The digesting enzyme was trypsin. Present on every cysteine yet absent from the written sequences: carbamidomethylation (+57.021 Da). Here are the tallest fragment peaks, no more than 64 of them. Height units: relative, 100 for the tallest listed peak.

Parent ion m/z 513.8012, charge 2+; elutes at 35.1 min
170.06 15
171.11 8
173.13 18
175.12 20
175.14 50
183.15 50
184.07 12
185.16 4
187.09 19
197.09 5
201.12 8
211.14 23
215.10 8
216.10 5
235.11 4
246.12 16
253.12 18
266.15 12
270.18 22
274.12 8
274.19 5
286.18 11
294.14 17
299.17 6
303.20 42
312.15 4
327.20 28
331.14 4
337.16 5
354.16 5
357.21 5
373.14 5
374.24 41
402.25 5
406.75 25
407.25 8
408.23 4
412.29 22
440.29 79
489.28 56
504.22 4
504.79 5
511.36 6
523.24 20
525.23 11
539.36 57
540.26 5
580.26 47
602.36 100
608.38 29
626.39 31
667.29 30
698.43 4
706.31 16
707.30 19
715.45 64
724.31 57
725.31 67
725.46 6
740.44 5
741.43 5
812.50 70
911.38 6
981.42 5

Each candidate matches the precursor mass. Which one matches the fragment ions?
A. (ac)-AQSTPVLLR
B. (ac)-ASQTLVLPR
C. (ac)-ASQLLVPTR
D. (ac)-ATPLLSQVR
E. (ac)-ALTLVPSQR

Answer: D

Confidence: 99%
Assignments:
| m/z | ion |
|---|---|
| 175.12 | y_1 |
| 197.09 | b_2-H2O |
| 215.10 | b_2 |
| 274.19 | y_2 |
| 294.14 | b_3-H2O |
| 312.15 | b_3 |
| 402.25 | y_3 |
| 406.75 | y_7^2 |
| 489.28 | y_4 |
| 602.36 | y_5 |
| 715.45 | y_6 |
| 812.50 | y_7 |